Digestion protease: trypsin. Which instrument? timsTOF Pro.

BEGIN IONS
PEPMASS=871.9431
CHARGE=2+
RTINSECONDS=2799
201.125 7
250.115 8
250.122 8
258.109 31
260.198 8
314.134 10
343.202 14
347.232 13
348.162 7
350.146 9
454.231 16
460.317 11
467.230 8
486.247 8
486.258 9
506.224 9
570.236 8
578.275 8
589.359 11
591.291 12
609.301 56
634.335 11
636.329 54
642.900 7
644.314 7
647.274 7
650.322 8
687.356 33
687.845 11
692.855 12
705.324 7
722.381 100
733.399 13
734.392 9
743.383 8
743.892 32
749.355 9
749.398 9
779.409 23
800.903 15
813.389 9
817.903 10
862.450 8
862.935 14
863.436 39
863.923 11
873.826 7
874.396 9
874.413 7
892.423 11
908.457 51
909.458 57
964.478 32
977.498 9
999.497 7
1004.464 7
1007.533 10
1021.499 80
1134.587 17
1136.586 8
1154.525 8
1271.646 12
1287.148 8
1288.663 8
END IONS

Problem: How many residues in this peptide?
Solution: 16 residues in total.

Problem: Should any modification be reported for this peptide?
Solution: Yes. What should be reported: carbamidomethylation on C11.

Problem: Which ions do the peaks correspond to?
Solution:
260.198 → y2 +LK
347.232 → y3 +S
460.317 → y4 +L
589.359 → y5 +E
749.398 → y6 +C[Carbamidomethyl]
964.478 → y8 +SQ
1021.499 → y9 +G
1134.587 → y10 +I
1271.646 → y11 +H
636.329 → y11(2+)
743.383 → y13(2+) +IT
800.903 → y14(2+) +D
258.109 → b3 +AAD
609.301 → b6 +ITH
722.381 → b7 +I
779.409 → b8 +G
1154.525 → b11 +SQC[Carbamidomethyl]
1004.464 → y9-NH3
734.392 → y13-H2O(2+)
454.231 → b5-H2O
591.291 → b6-H2O
862.935 → precursor-H2O(2+)
863.436 → precursor-NH3(2+)
201.125 → int(LS)
467.230 → int(DITH)

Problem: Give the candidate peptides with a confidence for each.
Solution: AADITHIGSQC[Carbamidomethyl]ELSLK
Estimated probability: 99%

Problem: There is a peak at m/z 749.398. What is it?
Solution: m/z 749.398 represents y6, namely the last 6 residues (CELSLK), charge 1+.

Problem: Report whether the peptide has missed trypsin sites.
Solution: None present.

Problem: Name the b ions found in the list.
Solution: b3, b6, b7, b8 and b11.

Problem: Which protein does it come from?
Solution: Uncharacterized protein (EDS130_LOCUS5540, A0A813TMM0, Adineta ricciae), residues 641 to 656; number of other genes with the same peptide: 9.